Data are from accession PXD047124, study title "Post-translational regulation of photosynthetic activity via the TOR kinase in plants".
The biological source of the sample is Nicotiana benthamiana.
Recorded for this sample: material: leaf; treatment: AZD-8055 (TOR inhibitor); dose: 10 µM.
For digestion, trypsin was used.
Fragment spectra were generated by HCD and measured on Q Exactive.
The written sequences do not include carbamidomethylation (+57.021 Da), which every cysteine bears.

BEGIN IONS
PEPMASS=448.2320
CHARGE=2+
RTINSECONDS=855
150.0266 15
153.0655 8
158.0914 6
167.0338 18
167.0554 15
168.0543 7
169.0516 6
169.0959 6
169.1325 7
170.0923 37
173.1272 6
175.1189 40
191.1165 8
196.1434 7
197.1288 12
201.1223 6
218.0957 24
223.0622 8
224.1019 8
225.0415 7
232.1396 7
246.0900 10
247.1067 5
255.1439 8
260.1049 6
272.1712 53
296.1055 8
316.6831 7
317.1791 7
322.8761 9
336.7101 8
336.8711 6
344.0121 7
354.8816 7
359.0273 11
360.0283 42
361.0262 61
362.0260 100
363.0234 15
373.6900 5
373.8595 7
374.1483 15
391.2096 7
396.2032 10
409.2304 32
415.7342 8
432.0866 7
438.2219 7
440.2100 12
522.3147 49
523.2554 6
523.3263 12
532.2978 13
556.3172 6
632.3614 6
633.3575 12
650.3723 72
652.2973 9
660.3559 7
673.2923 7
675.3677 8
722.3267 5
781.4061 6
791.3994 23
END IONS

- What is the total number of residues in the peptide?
  Residue count: 7.

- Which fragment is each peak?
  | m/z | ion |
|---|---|
| 175.1189 | y(1) |
| 272.1712 | y(2) |
| 409.2304 | y(3) |
| 522.3147 | y(4) |
| 650.3723 | y(5) |
| 781.4061 | y(6) |
| 391.2096 | y(6)²⁺ |
| 246.0900 | b(2) |
| 374.1483 | b(3) |
| 158.0914 | y(1)-NH3 |
| 255.1439 | y(2)-NH3 |
| 317.1791 | y(5)-NH3²⁺ |
| 218.0957 | a(2) |

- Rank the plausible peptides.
  NMQLHPR, 0.99

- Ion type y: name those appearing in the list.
  y1, y2, y3, y4, y5 and y6.